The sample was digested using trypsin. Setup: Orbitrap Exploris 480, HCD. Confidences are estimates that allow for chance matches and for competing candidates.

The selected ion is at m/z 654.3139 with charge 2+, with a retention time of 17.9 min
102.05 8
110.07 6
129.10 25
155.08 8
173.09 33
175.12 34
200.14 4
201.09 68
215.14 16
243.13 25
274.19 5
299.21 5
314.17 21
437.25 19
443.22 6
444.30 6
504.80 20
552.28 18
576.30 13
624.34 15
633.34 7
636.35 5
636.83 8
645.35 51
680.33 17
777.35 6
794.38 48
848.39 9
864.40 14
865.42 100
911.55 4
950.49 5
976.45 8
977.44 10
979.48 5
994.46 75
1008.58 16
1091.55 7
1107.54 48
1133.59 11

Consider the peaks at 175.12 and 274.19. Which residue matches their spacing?
The distance between the peaks is 99.07, which fits the residue mass of valine (V), 99.07.

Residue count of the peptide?
Peptide length = 11 residues.

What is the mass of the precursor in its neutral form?
A neutral mass of 1306.613 Da follows from (m/z − 1.00728) × 2.

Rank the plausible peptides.
AELEANQDYVR (prob. 0.99)

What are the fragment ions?
Imm-E (102.05); a2 (173.09); y1 (175.12); b2 (201.09); internal EL-CO (215.14); internal EL (243.13); y2 (274.19); b3 (314.17); y3 (437.25); b4 (443.22); y4 (552.28); y5 (680.33); y6-NH3 (777.35); y6 (794.38); y7-NH3 (848.39); y7 (865.42); y8-H2O (976.45); y8-NH3 (977.44); y8 (994.46); y9 (1107.54)

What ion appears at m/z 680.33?
The ion observed at m/z 680.33 is y5. It represents the last 5 residues (QDYVR), charge 1+.

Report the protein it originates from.
Tryptophan--tRNA ligase (trpS, B2ULC6), residues 283 to 293.

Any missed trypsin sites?
No missed cleavages.